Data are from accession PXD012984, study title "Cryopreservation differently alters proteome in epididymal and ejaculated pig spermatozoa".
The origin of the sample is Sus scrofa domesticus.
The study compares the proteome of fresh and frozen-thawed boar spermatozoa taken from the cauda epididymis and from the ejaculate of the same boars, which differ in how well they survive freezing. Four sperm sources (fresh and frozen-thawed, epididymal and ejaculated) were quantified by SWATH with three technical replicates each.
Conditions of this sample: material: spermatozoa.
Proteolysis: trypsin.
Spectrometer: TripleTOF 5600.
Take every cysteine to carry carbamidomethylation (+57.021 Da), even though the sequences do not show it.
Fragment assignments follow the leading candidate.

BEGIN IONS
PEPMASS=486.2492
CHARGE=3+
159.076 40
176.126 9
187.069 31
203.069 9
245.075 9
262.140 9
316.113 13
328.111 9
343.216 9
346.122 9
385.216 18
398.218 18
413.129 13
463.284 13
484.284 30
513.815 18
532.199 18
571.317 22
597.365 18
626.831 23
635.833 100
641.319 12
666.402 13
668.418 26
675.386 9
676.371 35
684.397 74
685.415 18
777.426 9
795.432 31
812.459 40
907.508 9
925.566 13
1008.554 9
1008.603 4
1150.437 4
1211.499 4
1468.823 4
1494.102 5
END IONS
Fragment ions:
385.22  y3 +HTK
484.28  y4 +V
597.37  y5 +L
684.40  y6 +S
812.46  y7 +Q
463.28  y8++ +L
571.32  y10++ +DT
635.83  y11++ +E
187.07  b2 +DA
316.11  b3 +E
666.40  y6-H2O
795.43  y7-NH3
398.22  y7-NH3++
626.83  y11-H2O++
413.13  b4-H2O
159.08  a2
245.08  internal ED
328.11  internal EDT-H2O
346.12  internal EDT
Best hit: DAEDTLQSLVHTK [99%]
Modified residues: none | Chemical formula: C61H101N17O24 | Calculated mass: 1455.7205 Da | Explained intensity: 69% | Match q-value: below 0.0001 | Neutral mass: 1455.726 Da | Order not shown by the fragments: D1-A2, D4-T5, H11-K13